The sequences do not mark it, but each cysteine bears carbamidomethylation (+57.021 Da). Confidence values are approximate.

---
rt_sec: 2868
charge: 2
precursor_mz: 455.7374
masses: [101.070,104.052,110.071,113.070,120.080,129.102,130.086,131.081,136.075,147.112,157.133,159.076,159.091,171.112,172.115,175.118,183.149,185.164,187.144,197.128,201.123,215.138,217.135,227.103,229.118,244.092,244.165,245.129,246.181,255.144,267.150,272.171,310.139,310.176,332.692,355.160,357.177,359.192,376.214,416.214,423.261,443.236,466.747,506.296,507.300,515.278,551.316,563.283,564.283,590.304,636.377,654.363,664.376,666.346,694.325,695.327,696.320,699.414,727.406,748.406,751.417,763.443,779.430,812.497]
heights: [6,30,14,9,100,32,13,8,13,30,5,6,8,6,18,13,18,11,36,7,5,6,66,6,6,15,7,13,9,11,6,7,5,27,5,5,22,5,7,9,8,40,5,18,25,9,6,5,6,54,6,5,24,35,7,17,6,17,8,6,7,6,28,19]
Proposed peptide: MLDQLYK (prob. 0.99)
Mods: none
Calculated monoisotopic mass: 909.4630 Da
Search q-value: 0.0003
Protein match: Plexin-B1 (PLXNB1, O43157)
Protein positions: 1784-1790
Observed mass: 909.460 Da
Order not fixed by the main ion series: none
Ion assignments: 217.135 = a2 | 666.346 = y5 | 129.102 = y1-H2O | 147.112 = y1 | 104.052 = immonium M | 779.430 = y6 | 310.176 = y2 | 357.177 = int. LDQ | 130.086 = y1-NH3 | 136.075 = immonium Y | 245.129 = b2 | 423.261 = y3 | 551.316 = y4 | 101.070 = immonium Q

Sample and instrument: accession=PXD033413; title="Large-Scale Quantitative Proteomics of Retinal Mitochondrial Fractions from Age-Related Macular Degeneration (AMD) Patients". Organism: Homo sapiens. The sample: material: retinal pigment epithelium, organelle-enriched fraction; clinical group: early AMD (Minnesota Grading System stage 2). The proteins had been digested by trypsin. Acquisition instrument: Orbitrap Fusion Lumos.